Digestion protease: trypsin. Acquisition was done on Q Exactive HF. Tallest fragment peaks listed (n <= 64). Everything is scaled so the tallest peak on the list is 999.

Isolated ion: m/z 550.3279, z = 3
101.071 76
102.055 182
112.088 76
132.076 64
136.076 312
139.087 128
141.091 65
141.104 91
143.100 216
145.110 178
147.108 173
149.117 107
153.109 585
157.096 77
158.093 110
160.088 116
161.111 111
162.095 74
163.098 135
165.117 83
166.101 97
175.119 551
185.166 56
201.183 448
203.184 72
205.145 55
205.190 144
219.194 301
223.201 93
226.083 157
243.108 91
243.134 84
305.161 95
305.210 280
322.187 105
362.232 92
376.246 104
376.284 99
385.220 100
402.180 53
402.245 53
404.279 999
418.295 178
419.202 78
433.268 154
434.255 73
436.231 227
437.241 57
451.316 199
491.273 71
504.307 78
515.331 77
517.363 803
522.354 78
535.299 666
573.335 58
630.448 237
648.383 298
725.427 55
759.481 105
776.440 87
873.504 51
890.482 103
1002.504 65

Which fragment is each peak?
{"y1 +R": 175.119, "y2 +F": 322.187, "y3 +N": 436.231, "y4 +V": 535.299, "y5 +I": 648.383, "y6 +Q": 776.440, "y7 +N": 890.482, "b1 +(itraq8)-V": 404.279, "b2 +I": 517.363, "b3 +L": 630.448, "y1-NH3": 158.093, "y2-NH3": 305.161, "y3-NH3": 419.202, "y8-NH3": 1002.504, "a1": 376.284, "int. NQ": 243.108, "int. LE": 243.134, "Imm-Q": 101.071, "Imm-E": 102.055, "Imm-R-NH3": 112.088, "tag ion": 305.210}

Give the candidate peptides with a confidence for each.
{"(itraq8)-VILENQIVNFR": "very strong"}